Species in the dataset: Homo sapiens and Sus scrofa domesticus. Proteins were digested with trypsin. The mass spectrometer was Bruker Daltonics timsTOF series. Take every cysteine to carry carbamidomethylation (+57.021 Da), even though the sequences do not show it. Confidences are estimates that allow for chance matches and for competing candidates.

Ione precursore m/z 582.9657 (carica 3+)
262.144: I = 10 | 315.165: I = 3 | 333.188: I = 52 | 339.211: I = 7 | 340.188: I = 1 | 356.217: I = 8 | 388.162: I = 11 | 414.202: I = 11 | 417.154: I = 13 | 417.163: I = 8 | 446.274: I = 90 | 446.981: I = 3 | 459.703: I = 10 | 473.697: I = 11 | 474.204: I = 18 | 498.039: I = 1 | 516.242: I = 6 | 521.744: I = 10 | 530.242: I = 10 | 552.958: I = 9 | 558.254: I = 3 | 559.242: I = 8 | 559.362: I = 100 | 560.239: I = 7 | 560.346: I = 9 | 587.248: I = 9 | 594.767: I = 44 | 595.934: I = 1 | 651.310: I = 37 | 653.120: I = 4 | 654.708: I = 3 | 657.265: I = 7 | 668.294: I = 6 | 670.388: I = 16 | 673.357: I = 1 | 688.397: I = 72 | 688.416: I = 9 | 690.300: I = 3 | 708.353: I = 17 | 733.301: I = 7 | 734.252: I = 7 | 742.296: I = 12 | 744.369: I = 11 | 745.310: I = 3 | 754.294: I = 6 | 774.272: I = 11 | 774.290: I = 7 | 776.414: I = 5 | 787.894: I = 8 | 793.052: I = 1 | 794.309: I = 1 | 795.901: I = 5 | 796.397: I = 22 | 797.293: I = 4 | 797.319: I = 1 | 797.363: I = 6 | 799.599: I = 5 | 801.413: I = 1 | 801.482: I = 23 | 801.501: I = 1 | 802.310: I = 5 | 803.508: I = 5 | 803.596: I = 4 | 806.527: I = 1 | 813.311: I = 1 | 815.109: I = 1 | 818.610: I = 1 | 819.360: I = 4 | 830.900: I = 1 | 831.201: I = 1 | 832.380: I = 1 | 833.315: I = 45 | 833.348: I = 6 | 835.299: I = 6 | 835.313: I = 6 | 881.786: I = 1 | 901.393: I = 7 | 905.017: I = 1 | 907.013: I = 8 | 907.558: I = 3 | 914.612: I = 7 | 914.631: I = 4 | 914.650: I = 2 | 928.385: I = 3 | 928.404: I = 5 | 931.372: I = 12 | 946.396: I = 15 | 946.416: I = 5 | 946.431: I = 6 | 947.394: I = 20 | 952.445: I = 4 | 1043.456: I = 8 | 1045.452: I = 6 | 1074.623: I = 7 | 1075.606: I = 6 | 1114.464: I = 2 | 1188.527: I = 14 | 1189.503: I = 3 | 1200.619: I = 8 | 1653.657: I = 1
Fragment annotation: y3 +ASR at 333.188; y4 +L at 446.274; y5 +I at 559.362; y6 +E at 688.397; y7 +I at 801.482; y14++ at 795.901; b4 at 315.165; b6 +DE at 559.242; b8 +NC at 833.315; b9 +L at 946.396; b11 +IE at 1188.527; y6-H2O at 670.388; y12-NH3++ at 708.353; b9-H2O at 928.385; int LIE at 356.217
Hits: {"GVGTDENCLIEILASR": "99%"}
Chemical formula: C72H123N21O27S; Monoisotopic mass: 1745.8618 Da; Mass error: +7.7 ppm; Matched intensity: 45%; Backbone bonds with an ion: 9 of 15; Source protein: Annexin A10 (ANXA10, Q9UJ72); Observed mass: 1745.875 Da; Residues the ladder does not order: G1-V2, G3-T4, D5-E6, N7-C8, A14-R16